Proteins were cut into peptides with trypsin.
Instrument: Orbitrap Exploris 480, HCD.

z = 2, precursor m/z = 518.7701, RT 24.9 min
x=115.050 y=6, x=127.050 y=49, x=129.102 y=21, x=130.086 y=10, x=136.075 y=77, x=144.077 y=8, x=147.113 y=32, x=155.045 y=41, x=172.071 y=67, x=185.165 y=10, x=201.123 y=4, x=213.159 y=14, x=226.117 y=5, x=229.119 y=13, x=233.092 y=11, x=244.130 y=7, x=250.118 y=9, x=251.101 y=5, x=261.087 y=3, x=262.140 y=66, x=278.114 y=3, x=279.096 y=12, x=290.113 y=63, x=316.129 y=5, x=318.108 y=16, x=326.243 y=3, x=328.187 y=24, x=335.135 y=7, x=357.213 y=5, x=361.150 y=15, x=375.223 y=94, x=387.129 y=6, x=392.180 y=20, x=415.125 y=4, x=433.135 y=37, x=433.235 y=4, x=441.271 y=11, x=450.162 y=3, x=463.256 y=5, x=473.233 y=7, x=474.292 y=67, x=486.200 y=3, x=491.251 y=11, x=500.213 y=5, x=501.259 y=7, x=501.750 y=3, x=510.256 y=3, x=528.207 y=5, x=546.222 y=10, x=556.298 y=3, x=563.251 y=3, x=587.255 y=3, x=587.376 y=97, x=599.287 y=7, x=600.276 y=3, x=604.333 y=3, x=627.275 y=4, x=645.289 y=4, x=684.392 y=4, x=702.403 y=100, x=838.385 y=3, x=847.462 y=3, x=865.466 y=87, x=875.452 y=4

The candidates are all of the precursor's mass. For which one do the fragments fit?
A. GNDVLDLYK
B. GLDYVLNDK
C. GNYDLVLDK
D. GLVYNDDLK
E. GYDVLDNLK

Choose C, GNYDLVLDK. Matched fragment ions of the b and y series: 4 for A, 2 for B, 12 for C, 2 for D and 1 for E.

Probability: 99%
Matched peaks: {"147.113": "y1", "262.140": "y2", "375.223": "y3", "474.292": "y4", "587.376": "y5", "702.403": "y6", "865.466": "y7", "433.235": "y7++", "172.071": "b2", "335.135": "b3", "450.162": "b4", "563.251": "b5", "129.102": "y1-H2O", "130.086": "y1-NH3", "244.130": "y2-H2O", "357.213": "y3-H2O", "684.392": "y6-H2O", "847.462": "y7-H2O", "155.045": "b2-NH3", "318.108": "b3-NH3", "433.135": "b4-NH3", "546.222": "b5-NH3", "645.289": "b6-NH3", "144.077": "a2", "510.256": "precursor-NH3++", "185.165": "int LV-CO", "201.123": "int DL-CO", "213.159": "int LV", "229.119": "int DL", "250.118": "int NY-CO", "251.101": "int YD-CO", "278.114": "int NY", "279.096": "int YD", "326.243": "int LVL", "328.187": "int DLV", "392.180": "int YDL", "441.271": "int DLVL", "491.251": "int YDLV", "136.075": "Imm-Y"}